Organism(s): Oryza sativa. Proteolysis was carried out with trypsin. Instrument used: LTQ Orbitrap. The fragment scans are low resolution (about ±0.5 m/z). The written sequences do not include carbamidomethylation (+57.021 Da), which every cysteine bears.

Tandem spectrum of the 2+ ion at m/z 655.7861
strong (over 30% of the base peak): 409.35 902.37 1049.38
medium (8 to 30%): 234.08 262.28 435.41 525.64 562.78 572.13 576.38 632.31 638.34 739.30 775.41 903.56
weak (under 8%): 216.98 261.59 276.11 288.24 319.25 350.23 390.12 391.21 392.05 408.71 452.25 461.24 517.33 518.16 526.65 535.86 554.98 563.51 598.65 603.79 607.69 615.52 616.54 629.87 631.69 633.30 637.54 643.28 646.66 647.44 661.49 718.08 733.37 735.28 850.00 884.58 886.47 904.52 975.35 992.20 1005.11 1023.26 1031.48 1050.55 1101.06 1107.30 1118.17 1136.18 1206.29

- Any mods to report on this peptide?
  No modification to report.

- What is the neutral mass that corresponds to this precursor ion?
  A neutral mass of 1309.558 Da follows from (m/z − 1.00728) × 2.

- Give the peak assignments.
  234.08 = a2; 262.28 = b2; 319.25 = y3; 390.12 = y4; 409.35 = b3; 461.24 = y5; 525.64 = y9++; 572.13 = b4; 576.38 = y6; 735.28 = b5; 739.30 = y7; 902.37 = y8; 903.56 = y8 isotope; 975.35 = b8-NH3; 992.20 = b8; 1031.48 = y9-H2O; 1049.38 = y9; 1050.55 = y9 isotope; 1107.30 = b9

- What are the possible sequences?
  {"NFFYYDAADGK": "confident"}